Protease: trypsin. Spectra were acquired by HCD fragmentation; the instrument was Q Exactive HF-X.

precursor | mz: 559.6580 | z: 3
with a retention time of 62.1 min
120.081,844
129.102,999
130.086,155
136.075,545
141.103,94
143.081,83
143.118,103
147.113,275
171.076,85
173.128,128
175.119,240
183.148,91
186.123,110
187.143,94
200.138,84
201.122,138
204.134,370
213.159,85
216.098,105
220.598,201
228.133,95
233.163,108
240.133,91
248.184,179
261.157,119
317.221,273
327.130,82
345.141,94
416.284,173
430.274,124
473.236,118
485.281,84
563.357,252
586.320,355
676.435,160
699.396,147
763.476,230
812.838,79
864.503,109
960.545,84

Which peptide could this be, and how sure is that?
LKESGAINTSLFVLGK (0.99)

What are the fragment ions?
y1	147.113
y2	204.134
y3	317.221
y4	416.284
y5	563.357
y6	676.435
y7	763.476
y8	864.503
b6	586.320
b7	699.396
y1-H2O	129.102
y1-NH3	130.086
y2-H2O	186.123
y9-H2O	960.545
int(SL-CO)	173.128
int(IN-CO)	200.138
int(SL)	201.122
int(VL)	213.159
int(NT)	216.098
int(IN)	228.133
int(LF-CO)	233.163
int(LF)	261.157
int(ESGA)	345.141
Imm-F	120.081

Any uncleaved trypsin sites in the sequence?
No cut occurred after K2, so the count is 1.

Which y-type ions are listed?
y1, y2, y3, y4, y5, y6, y7 and y8.

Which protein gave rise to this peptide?
Kinesin-like protein KIF22 (KIF22, Q14807), residues 291 to 306.

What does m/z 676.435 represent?
The peak at m/z 676.435 is assigned to y6, which represents the last 6 residues (LFVLGK), charge 1+.